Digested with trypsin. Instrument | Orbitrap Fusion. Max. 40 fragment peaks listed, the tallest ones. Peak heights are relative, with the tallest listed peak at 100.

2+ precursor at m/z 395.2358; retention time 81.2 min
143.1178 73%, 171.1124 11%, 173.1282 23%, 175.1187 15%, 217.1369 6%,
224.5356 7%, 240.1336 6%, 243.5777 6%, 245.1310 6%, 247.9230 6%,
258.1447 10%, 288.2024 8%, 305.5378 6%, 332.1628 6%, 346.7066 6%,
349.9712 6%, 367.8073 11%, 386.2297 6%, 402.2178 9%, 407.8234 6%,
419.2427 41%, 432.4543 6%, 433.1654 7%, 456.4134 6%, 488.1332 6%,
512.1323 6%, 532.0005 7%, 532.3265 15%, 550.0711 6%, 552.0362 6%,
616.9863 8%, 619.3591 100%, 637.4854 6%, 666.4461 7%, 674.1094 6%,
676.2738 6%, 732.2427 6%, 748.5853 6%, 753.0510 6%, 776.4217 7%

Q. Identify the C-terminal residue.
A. Residue: arginine (R).

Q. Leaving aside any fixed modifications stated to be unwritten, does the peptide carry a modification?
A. No modifications to list.

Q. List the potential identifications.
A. GLSLMLR (confidence 0.99)

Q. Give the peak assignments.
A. y1 +R (175.12), y2 +L (288.20), y3 +M (419.24), y4 +L (532.33), y5 +S (619.36), b2 +GL (171.11), b3 +S (258.14), y3-NH3 (402.22), b3-H2O (240.13), a2 (143.12), prec-H2O++ (386.23), internal LM-CO (217.14), internal LM (245.13), internal SLM (332.16)